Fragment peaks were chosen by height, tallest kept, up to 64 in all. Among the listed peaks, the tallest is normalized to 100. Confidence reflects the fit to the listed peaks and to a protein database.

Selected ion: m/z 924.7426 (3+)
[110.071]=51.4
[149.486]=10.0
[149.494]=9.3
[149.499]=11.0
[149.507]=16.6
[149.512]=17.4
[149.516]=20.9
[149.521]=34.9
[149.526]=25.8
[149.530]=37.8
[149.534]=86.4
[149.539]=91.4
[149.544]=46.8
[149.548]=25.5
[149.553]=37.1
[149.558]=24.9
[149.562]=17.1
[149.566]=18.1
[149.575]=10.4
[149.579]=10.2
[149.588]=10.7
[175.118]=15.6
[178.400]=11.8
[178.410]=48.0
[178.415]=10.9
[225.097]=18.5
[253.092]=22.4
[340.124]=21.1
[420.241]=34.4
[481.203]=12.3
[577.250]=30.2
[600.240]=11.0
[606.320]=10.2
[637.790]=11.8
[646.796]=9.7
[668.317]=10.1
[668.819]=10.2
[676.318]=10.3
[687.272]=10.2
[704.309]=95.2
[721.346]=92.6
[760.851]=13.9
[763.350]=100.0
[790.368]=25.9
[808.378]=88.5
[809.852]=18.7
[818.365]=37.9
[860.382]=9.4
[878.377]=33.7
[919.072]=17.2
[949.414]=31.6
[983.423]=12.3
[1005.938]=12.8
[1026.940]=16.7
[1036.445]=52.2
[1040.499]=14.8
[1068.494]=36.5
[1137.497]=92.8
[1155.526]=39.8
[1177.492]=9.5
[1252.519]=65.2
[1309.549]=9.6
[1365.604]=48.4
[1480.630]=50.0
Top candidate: [TMTpro]-DWDSPYSHDLDTSADSVGNAC[Carbamidomethyl]R
Est. probability: 0.99
Close rivals: -
Modifications: a TMTpro tag on the N-terminus and carbamidomethylation on C21
Intensity explained: 61%
Bond coverage: 17 of 21
Protein: 5'-3' exonuclease PLD3 (PLD3, Q8IV08)
Protein's organism: Homo sapiens
Neutral mass: 2771.206 Da
Annotation: 110.071 is imm(H), 175.118 is y1, 225.097 is int(SH), 253.092 is int(HD), 340.124 is int(SHD), 420.241 is b1, 481.203 is int(HDLD), 577.250 is y5, 600.240 is int(PYSHD), 606.320 is b2, 637.790 is b8-H2O²⁺, 646.796 is b8²⁺, 676.318 is y6, 704.309 is b9²⁺, 721.346 is b3, 760.851 is b10²⁺, 763.350 is y7, 790.368 is b4-H2O, 808.378 is b4, 818.365 is b11²⁺, 878.377 is y8, 919.072 is p-NH3³⁺, 949.414 is y9, 1036.445 is y10, 1040.499 is a6, 1068.494 is b6, 1137.497 is y11, 1155.526 is b7, 1252.519 is y12, 1365.604 is y13, 1480.630 is y14

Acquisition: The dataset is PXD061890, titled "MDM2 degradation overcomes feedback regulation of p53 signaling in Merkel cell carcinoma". Source species: Homo sapiens. Peptides were produced with trypsin as the protease. Acquisition: HCD on Orbitrap Fusion Lumos.